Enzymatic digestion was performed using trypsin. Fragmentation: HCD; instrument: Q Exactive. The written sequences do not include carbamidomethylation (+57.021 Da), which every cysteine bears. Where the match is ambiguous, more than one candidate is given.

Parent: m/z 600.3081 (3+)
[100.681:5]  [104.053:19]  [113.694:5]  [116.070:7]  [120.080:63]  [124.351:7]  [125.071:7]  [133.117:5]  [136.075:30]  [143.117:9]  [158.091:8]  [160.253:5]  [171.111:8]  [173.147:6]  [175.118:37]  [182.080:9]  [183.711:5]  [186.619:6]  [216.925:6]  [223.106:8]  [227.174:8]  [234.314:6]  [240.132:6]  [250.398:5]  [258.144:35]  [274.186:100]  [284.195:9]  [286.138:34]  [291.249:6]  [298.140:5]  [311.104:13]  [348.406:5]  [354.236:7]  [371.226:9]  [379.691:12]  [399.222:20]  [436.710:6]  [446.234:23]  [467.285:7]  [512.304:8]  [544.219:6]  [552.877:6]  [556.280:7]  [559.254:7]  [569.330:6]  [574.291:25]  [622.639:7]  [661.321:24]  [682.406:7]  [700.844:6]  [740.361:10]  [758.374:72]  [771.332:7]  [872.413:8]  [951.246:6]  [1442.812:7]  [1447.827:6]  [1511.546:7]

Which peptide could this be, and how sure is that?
{"N(deam)GILLGLMNNPSQGDVR": "confident"}

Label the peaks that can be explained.
274.19 -> y(2), 758.37 -> y(7), 175.12 -> y(1), 258.14 -> a(3), 286.14 -> b(3), 574.29 -> y(5), 661.32 -> y(6), 446.23 -> y(4), 399.22 -> b(4), 104.05 -> imm. M, 379.69 -> y(7)^2, 740.36 -> y(7)-H2O, 143.12 -> internal-GI-CO, 284.20 -> internal-GIL, 371.23 -> a(4), 171.11 -> internal-GI, 512.30 -> b(5), 872.41 -> y(8), 158.09 -> y(1)-NH3, 227.17 -> internal-IL, 559.25 -> y(10)^2, 682.41 -> b(7), 556.28 -> y(5)-H2O, 569.33 -> b(6), 700.84 -> y(13)^2, 436.71 -> y(8)^2

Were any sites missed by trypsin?
No missed cleavages.

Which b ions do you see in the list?
b3, b4, b5, b6 and b7.